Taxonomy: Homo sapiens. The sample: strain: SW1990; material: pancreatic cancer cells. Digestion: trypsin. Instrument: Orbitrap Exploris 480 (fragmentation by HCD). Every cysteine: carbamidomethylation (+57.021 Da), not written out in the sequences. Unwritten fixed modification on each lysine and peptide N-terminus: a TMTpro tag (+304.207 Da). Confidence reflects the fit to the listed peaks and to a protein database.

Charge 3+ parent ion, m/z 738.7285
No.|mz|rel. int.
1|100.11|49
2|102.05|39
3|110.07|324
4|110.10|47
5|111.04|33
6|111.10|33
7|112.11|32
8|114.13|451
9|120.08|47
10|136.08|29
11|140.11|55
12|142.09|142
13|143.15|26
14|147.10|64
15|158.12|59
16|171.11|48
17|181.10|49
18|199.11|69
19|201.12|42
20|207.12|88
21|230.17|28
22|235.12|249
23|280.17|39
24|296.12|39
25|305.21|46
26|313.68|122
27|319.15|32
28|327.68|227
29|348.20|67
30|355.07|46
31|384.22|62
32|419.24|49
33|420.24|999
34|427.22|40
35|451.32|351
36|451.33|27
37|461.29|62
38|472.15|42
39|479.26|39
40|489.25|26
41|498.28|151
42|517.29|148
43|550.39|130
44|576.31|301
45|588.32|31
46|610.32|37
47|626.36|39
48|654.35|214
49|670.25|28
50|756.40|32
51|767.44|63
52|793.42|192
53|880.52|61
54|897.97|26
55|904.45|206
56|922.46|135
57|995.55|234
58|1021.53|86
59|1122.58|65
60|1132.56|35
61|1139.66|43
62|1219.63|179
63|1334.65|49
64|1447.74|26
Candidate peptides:
1. DPHLLDPTVEY(+79.97)VK, confident, 99%
PTMs: phosphorylation on Y11 | Formula: C86[13C]14H159N18[15N]4O31P | Theoretical neutral mass: 2213.1630 Da | Precursor error: +0.3 ppm | Matched intensity: 77% | Protein: Breast cancer anti-estrogen resistance protein 3 (BCAR3, O75815) | Protein positions: 107-119 | Precursor neutral mass: 2213.164 Da
Marked peaks: 451.32 (y1); 550.39 (y2); 793.42 (y3); 922.46 (y4); 1021.53 (y5); 1122.58 (y6); 1219.63 (y7); 610.32 (y7 2+); 1334.65 (y8); 1447.74 (y9); 897.97 (y12 2+); 420.24 (b1); 517.29 (b2); 654.35 (b3); 327.68 (b3 2+); 767.44 (b4); 384.22 (b4 2+); 880.52 (b5); 995.55 (b6); 498.28 (b6 2+); 904.45 (y4-H2O); 588.32 (b8-H2O 2+); 626.36 (a3); 171.11 (int. PT-CO); 181.10 (int. PT-H2O); 199.11 (int. PT); 201.12 (int. TV); 207.12 (int. PH-CO); 235.12 (int. PH); 348.20 (int. PHL); 427.22 (int. LDPT); 461.29 (int. PHLL); 472.15 (int. VEY(+79.97)); 479.26 (int. HLLD); 576.31 (int. PHLLD); 670.25 (int. PTVEY(+79.97)); 102.05 (imm E); 110.07 (imm H); 136.08 (imm Y); 305.21 (whole tag)